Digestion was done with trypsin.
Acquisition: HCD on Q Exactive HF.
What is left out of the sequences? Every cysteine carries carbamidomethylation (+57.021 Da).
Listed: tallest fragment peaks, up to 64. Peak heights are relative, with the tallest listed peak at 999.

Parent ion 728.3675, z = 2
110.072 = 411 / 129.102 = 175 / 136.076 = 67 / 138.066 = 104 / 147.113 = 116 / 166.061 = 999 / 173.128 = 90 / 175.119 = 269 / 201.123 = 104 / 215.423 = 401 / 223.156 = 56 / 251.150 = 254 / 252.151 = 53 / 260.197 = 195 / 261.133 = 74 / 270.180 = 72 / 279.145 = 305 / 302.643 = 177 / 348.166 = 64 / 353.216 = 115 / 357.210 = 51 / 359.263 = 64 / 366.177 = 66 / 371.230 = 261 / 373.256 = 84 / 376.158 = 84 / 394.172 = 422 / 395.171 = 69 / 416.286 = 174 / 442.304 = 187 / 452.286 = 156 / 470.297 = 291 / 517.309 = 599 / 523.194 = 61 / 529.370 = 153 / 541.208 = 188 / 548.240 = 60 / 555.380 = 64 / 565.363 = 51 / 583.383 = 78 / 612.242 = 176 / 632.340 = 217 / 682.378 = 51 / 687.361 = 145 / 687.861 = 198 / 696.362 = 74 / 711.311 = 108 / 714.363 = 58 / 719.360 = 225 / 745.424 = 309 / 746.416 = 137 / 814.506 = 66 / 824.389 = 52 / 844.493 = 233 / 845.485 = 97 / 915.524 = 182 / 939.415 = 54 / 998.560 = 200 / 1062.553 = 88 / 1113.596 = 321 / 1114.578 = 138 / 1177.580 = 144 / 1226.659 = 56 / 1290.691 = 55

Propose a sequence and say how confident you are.
[+27.9949]-HLDM[+15.9949]AVLDGSVVR
Conf.: good, 90%

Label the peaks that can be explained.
{"y(1)": 175.119, "y(3)": 373.256, "y(5)": 517.309, "y(6)": 632.340, "y(7)": 745.424, "y(8)": 844.493, "y(9)": 915.524, "y(10)": 1062.553, "y(11)": 1177.580, "y(12)": 1290.691, "b(1)": 166.061, "b(2)": 279.145, "b(3)": 394.172, "b(4)": 541.208, "b(5)": 612.242, "b(6)": 711.311, "b(7)": 824.389, "b(8)": 939.415, "y(10)-64": 998.560, "b(2)-18": 261.133, "b(3)-18": 376.158, "b(4)-18": 523.194, "a(1)": 138.066, "a(2)": 251.150, "a(3)": 366.177, "p-64(2+)": 696.362, "p-18(2+)": 719.360, "H immonium": 110.072}

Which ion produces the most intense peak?
At m/z 166.061: b(1), corresponding to the first residue (H), charge 1+.